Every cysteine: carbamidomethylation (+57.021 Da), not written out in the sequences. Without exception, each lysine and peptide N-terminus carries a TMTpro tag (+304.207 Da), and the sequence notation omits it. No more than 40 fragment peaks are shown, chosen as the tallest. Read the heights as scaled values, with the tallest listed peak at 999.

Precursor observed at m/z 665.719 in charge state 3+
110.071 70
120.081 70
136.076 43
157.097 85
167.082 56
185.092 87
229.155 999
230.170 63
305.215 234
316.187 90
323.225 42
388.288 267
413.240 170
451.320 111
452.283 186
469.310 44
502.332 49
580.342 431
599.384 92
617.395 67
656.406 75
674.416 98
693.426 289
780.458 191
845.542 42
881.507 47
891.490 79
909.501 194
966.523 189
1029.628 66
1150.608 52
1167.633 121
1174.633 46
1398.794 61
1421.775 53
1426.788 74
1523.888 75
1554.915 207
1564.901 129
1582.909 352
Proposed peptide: FQLSEGPSKPSPL - high, 99%
Mods: only the fixed ones
Monoisotopic mass: 1994.1334 Da
Share of listed intensity explained: 80%
Backbone bonds with an ion: 10 of 12
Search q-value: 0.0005
Peak assignments:
110.071 70 none
120.081 70 imm. F
136.076 43 none
157.097 85 int. PS-CO
167.082 56 int. PS-H2O
185.092 87 int. PS
229.155 999 y2
230.170 63 none
305.215 234 intact tag
316.187 90 y3
323.225 42 none
388.288 267 none
413.240 170 y4
451.320 111 none
452.283 186 b1
469.310 44 none
502.332 49 none
580.342 431 b2
599.384 92 int. PSK-H2O
617.395 67 int. PSK
656.406 75 none
674.416 98 int. GPSK
693.426 289 b3
780.458 191 b4
845.542 42 y5
881.507 47 a5
891.490 79 b5-H2O
909.501 194 b5
966.523 189 b6
1029.628 66 y7
1150.608 52 b8
1167.633 121 none
1174.633 46 none
1398.794 61 y11-NH3
1421.775 53 none
1426.788 74 none
1523.888 75 none
1554.915 207 a9
1564.901 129 b9-H2O
1582.909 352 b9

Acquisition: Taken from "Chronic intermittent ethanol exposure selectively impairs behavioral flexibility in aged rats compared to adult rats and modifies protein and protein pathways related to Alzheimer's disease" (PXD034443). In terms of species, the sample is from Rattus norvegicus. Sample details: material: hippocampus; time: young adult (8 weeks old at start); tmt mix: ethanol gavage and water gavage rats; fraction: 11. Protein digestion was performed with trypsin. These spectra were measured on Q Exactive HF.